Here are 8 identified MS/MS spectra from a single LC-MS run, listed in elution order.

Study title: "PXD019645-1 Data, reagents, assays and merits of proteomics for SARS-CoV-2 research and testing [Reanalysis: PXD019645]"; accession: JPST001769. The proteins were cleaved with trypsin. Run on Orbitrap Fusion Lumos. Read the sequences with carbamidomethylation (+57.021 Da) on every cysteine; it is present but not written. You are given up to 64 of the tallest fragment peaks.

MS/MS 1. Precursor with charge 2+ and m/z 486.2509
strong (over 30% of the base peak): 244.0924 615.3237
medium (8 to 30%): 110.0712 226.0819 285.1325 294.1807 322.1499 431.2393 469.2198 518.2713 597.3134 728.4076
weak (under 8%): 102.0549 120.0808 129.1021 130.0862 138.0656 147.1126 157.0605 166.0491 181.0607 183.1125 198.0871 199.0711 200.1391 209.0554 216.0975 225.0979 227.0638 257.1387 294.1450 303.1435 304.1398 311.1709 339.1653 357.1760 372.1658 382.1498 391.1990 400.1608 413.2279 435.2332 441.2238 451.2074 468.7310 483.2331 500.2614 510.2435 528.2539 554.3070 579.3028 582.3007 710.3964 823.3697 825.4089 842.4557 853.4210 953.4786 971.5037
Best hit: ENLPSHFK - 0.99
Error: +0.0 ppm; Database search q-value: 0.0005; Order not fixed by the main ion series: none
Ions assigned: 147.11 (y1+) | 294.18 (y2+) | 431.24 (y3+) | 518.27 (y4+) | 615.32 (y5+) | 728.41 (y6+) | 842.46 (y7+) | 244.09 (b2+) | 357.18 (b3+) | 129.10 (y1-H2O+) | 130.09 (y1-NH3+) | 413.23 (y3-H2O+) | 500.26 (y4-H2O+) | 597.31 (y5-H2O+) | 710.40 (y6-H2O+) | 226.08 (b2-H2O+) | 227.06 (b2-NH3+) | 339.17 (b3-H2O+) | 102.05 (a1+) | 216.10 (a2+) | 225.10 (internal-SH) | 257.14 (internal-HF-CO) | 285.13 (internal-HF) | 304.14 (internal-PSH-H2O) | 322.15 (internal-PSH) | 372.17 (internal-SHF) | 435.23 (internal-LPSH) | 469.22 (internal-PSHF) | 110.07 (H immonium) | 120.08 (F immonium)

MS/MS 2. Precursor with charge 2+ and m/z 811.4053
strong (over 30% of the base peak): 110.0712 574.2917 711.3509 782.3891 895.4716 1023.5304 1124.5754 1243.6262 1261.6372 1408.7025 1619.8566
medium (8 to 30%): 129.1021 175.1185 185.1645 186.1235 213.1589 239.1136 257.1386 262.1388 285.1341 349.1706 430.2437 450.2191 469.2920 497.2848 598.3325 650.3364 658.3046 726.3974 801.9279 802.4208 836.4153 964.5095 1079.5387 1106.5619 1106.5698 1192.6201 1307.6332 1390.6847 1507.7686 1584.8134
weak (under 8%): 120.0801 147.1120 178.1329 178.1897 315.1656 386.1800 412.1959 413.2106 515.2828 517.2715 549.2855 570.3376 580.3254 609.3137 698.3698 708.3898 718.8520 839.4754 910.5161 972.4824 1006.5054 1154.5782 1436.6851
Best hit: GKEDLDKWTVTSDK - 0.90
Error: -2.1 ppm; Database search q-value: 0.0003; Order not fixed by the main ion series: G1-K2
Ions assigned: 147.11 (y1+) | 262.14 (y2+) | 349.17 (y3+) | 450.22 (y4+) | 549.29 (y5+) | 650.34 (y6+) | 836.42 (y7+) | 964.51 (y8+) | 1079.54 (y9+) | 1192.62 (y10+) | 1307.63 (y11+) | 1436.69 (y12+) | 718.85 (y12++) | 186.12 (b2+) | 315.17 (b3+) | 658.30 (b6+) | 972.48 (b8+) | 129.10 (y1-H2O+) | 1154.58 (b10-H2O+)
Probable second peptide in the scan: LVFHTQLAHGSPTGR [z=2] - 175.12 (y1+) | 213.16 (b2+) | 430.24 (y4+) | 497.28 (b4+) | 517.27 (y5+) | 574.29 (y6+) | 598.33 (b5+) | 711.35 (y7+) | 726.40 (b6+) | 782.39 (y8+) | 839.48 (b7+) | 895.47 (y9+) | 910.52 (b8+) | 1023.53 (y10+) | 1124.58 (y11+) | 1261.64 (y12+) | 1408.70 (y13+) | 1507.77 (y14+)

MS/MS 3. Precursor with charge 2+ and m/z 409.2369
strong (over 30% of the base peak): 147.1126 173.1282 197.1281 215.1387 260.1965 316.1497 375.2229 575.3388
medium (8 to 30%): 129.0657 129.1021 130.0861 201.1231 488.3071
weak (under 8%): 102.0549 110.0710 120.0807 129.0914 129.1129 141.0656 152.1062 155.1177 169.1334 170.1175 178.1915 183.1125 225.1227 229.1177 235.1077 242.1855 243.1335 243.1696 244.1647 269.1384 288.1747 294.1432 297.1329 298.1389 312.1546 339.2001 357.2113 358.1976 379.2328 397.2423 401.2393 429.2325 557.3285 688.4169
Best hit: EISLDLK - 0.85; or ELSLDLK - 0.15
Leucine and isoleucine cannot be told apart here.
Error: -0.0 ppm; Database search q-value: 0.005; Order not fixed by the main ion series: none
Ions assigned (best match): 147.11 (y1+) | 260.20 (y2+) | 375.22 (y3+) | 488.31 (y4+) | 575.34 (y5+) | 288.17 (y5++) | 688.42 (y6+) | 243.13 (b2+) | 129.10 (y1-H2O+) | 130.09 (y1-NH3+) | 242.19 (y2-H2O+) | 243.17 (y2-NH3+) | 357.21 (y3-H2O+) | 358.20 (y3-NH3+) | 557.33 (y5-H2O+) | 225.12 (b2-H2O+) | 312.15 (b3-H2O+) | 102.05 (a1+) | 215.14 (a2+) | 173.13 (internal-IS-CO) | 183.11 (internal-IS-H2O) | 201.12 (internal-IS) | 229.12 (internal-LD) | 298.14 (internal-SLD-H2O) | 316.15 (internal-SLD) | 429.23 (internal-ISLD)

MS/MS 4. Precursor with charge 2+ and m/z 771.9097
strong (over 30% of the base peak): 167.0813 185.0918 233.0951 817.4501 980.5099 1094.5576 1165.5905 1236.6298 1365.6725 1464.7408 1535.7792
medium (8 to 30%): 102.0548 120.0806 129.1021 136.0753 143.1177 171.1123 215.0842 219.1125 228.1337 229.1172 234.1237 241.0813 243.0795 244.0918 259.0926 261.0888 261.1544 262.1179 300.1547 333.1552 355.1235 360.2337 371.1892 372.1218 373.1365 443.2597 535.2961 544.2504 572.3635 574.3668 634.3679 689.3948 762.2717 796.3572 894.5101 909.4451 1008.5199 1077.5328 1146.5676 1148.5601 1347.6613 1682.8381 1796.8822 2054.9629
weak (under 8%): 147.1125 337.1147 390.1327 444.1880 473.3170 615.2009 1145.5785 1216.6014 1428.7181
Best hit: LNVAHVLFMQENK - 0.90
Error: +1.6 ppm; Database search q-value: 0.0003; Order not fixed by the main ion series: L1-N2, M9-E11
Ions assigned: 147.11 (y1+) | 261.15 (y2+) | 796.36 (y6+) | 909.45 (y7+) | 1008.52 (y8+) | 1145.58 (y9+) | 1216.60 (y10+) | 228.13 (b2+) | 535.30 (b5+) | 634.37 (b6+) | 894.51 (b8+) | 129.10 (y1-H2O+) | 102.05 (E immonium) | 120.08 (F immonium)

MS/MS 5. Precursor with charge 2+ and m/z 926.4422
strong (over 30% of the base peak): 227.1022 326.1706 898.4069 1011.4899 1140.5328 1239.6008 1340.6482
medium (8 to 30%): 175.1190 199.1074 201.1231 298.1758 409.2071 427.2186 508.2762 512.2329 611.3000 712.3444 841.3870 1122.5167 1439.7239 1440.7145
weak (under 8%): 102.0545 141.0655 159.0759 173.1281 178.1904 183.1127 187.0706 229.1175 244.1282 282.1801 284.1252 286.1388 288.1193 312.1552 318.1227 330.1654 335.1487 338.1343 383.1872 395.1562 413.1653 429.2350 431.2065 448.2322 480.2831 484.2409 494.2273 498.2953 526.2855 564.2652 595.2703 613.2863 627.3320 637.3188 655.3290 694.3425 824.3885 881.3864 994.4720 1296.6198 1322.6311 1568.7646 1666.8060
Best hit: GEPEVTVEIGETYLCR - 0.99
Error: -1.2 ppm; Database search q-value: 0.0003; Order not fixed by the main ion series: G1-E2
Ions assigned: 175.12 (y1+) | 335.15 (y2+) | 448.23 (y3+) | 611.30 (y4+) | 898.41 (y7+) | 1239.60 (y10+) | 1340.65 (y11+) | 1439.72 (y12+) | 1568.76 (y13+) | 187.07 (b2+) | 284.13 (b3+) | 413.17 (b4+) | 512.23 (b5+) | 613.29 (b6+) | 712.34 (b7+) | 841.39 (b8+) | 1011.49 (b10+) | 1140.53 (b11+) | 318.12 (y2-NH3+) | 431.21 (y3-NH3+) | 881.39 (y7-NH3+) | 994.47 (y8-NH3+) | 1322.63 (y11-H2O+) | 395.16 (b4-H2O+) | 494.23 (b5-H2O+) | 595.27 (b6-H2O+) | 694.34 (b7-H2O+) | 1122.52 (b11-H2O+) | 159.08 (a2+) | 484.24 (a5+) | 173.13 (internal-VT-CO) | 183.11 (internal-VT-H2O) | 199.11 (internal-EP-CO) | 201.12 (internal-VT) | 227.10 (internal-EP) | 229.12 (internal-EV) | 288.12 (internal-GET) | 312.16 (internal-EVT-H2O) | 326.17 (internal-PEV) | 330.17 (internal-EVT) | 427.22 (internal-PEVT) | 429.24 (internal-EVTV) | 526.29 (internal-PEVTV) | 655.33 (internal-PEVTVE) | 102.05 (E immonium)

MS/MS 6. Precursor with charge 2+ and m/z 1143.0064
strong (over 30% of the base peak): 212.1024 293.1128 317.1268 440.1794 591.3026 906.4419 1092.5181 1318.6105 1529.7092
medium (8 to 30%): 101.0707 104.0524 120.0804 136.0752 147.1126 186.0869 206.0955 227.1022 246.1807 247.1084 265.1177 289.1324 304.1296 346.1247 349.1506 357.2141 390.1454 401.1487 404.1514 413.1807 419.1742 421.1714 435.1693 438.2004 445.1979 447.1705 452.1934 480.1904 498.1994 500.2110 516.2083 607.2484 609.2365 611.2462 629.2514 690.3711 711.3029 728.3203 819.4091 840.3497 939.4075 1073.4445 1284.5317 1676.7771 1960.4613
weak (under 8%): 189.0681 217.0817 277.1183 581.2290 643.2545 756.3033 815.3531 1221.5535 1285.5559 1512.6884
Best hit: MGQYEFPNPEWSEVSEEVK - 0.99
Error: -0.5 ppm; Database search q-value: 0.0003; Order not fixed by the main ion series: M1-G2, P7-N8, S15-E17
Ions assigned: 147.11 (y1+) | 246.18 (y2+) | 591.30 (y5+) | 690.37 (y6+) | 819.41 (y7+) | 906.44 (y8+) | 1092.52 (y9+) | 1221.55 (y10+) | 1318.61 (y11+) | 1529.71 (y13+) | 1676.78 (y14+) | 189.07 (b2+) | 317.13 (b3+) | 480.19 (b4+) | 609.24 (b5+) | 756.30 (b6+) | 357.21 (y3-H2O+) | 1512.69 (y13-NH3+) | 289.13 (a3+) | 452.19 (a4+) | 186.09 (internal-GQ) | 212.10 (internal-PN) | 217.08 (internal-SE) | 227.10 (internal-PE) | 265.12 (internal-YE-CO) | 277.12 (internal-EF) | 293.11 (internal-YE) | 346.12 (internal-SEE) | 349.15 (internal-GQY) | 413.18 (internal-PEW) | 421.17 (internal-QYE) | 438.20 (internal-PNPE) | 440.18 (internal-YEF) | 500.21 (internal-PEWS) | 629.25 (internal-PEWSE) | 728.32 (internal-PEWSEV) | 101.07 (Q immonium) | 104.05 (M immonium) | 120.08 (F immonium) | 136.08 (Y immonium)

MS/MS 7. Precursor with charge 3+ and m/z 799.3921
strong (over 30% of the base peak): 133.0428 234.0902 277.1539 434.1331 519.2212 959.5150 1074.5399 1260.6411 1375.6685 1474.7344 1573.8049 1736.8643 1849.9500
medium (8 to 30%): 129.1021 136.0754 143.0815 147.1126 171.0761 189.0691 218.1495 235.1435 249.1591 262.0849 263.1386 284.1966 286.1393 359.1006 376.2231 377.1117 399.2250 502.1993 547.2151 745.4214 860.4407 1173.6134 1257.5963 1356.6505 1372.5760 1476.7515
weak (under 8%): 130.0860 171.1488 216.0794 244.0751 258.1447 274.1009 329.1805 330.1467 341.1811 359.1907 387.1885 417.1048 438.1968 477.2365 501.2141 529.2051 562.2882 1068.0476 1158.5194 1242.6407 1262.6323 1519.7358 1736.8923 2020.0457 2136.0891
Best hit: CTDGIIYVVDSVDVDRLEEAK - 0.99
Error: -1.3 ppm; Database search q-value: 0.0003; Order not fixed by the main ion series: C1-T2, R16-E19
Ions assigned: 147.11 (y1+) | 218.15 (y2+) | 745.42 (y6+) | 860.44 (y7+) | 959.52 (y8+) | 1074.54 (y9+) | 1173.61 (y10+) | 1260.64 (y11+) | 1375.67 (y12+) | 1474.73 (y13+) | 1573.80 (y14+) | 1736.86 (y15+) | 1849.95 (y16+) | 2020.05 (y18+) | 1068.05 (y19++) | 262.08 (b2+) | 377.11 (b3+) | 434.13 (b4+) | 547.22 (b5+) | 129.10 (y1-H2O+) | 130.09 (y1-NH3+) | 329.18 (y3-H2O+) | 1242.64 (y11-H2O+) | 244.08 (b2-H2O+) | 359.10 (b3-H2O+) | 529.21 (b5-H2O+) | 133.04 (a1+) | 234.09 (a2+) | 519.22 (a5+) | 235.14 (internal-YV-CO) | 249.16 (internal-IY-CO) | 263.14 (internal-YV) | 274.10 (internal-TDG) | 277.15 (internal-IY) | 284.20 (internal-GII) | 286.14 (internal-DGI) | 376.22 (internal-IYV) | 387.19 (internal-TDGI) | 399.23 (internal-DGII) | 477.24 (internal-YVVD) | 136.08 (Y immonium)

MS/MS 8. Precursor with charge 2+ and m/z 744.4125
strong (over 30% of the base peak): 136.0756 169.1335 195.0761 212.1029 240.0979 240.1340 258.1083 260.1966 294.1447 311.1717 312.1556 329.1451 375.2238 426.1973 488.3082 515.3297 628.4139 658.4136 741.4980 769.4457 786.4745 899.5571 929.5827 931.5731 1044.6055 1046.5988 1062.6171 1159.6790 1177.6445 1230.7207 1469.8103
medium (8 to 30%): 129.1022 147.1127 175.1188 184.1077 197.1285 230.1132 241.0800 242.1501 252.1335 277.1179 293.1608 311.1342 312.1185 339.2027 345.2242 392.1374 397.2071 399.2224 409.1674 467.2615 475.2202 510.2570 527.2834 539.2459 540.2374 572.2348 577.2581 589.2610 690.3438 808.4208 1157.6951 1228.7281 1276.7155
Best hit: NPVDYIQGLLDLK - 0.99
Error: +4.9 ppm; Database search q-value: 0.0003; Order not fixed by the main ion series: N1-P2, G8-L9
Ions assigned: 147.11 (y1+) | 260.20 (y2+) | 375.22 (y3+) | 488.31 (y4+) | 658.41 (y6+) | 786.47 (y7+) | 899.56 (y8+) | 1062.62 (y9+) | 1177.64 (y10+) | 1276.72 (y11+) | 212.10 (b2+) | 311.17 (b3+) | 426.20 (b4+) | 589.26 (b5+) | 129.10 (y1-H2O+) | 769.45 (y7-NH3+) | 1044.61 (y9-H2O+) | 195.08 (b2-NH3+) | 293.16 (b3-H2O+) | 294.14 (b3-NH3+) | 409.17 (b4-NH3+) | 572.23 (b5-NH3+) | 184.11 (a2+) | 169.13 (internal-PV-CO) | 197.13 (internal-PV) | 242.15 (internal-IQ) | 312.16 (internal-PVD) | 399.22 (internal-GLLD) | 475.22 (internal-PVDY) | 136.08 (Y immonium)